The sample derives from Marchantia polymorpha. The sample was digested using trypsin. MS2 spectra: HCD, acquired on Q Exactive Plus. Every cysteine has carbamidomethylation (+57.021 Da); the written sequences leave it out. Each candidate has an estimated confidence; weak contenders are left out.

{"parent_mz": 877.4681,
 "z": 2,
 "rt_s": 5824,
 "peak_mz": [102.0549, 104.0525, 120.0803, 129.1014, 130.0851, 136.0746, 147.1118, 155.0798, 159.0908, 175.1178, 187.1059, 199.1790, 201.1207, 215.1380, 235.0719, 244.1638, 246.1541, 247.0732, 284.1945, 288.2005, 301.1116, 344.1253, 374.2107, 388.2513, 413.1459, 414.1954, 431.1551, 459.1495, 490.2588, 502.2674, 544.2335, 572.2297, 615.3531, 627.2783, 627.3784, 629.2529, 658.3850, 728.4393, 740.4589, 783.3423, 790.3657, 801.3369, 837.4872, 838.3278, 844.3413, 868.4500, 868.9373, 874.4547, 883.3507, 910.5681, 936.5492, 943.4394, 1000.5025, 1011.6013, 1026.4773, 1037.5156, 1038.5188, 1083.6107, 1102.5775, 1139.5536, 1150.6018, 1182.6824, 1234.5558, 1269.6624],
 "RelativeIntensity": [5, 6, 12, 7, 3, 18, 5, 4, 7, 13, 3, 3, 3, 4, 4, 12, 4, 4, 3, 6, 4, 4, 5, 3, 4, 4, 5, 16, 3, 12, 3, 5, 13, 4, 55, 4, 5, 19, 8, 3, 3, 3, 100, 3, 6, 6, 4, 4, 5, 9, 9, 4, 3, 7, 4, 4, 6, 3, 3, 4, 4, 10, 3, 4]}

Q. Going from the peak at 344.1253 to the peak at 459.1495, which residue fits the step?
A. It works out to 115.0242, which fits aspartate (D) (residue mass 115.0269).

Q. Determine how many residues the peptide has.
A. 16 residues in total.

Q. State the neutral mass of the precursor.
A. By the relation M = (m/z − 1.00728) × 2, M is 1752.922 Da.

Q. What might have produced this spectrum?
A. [-17.0265]-QTMDLGNTGLIPLEIR
Confidence in the match: 90%

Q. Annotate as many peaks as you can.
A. E immonium 102.05 | M immonium 104.05 | y1+ 175.12 | internal GLI 284.19 | y2+ 288.20 | b3+ 344.13 | a4+ 431.16 | b4+ 459.15 | b5+ 572.23 | y5+ 627.38 | b6+ 629.25 | y6+ 740.46 | b8+ 844.34 | parent-H2O++ 868.45 | parent-NH3++ 868.94 | b9-H2O+ 883.35 | y8+ 910.57 | y9+ 1011.60 | y11+ 1182.68

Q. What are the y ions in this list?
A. y1, y2, y5, y6, y8, y9 and y11.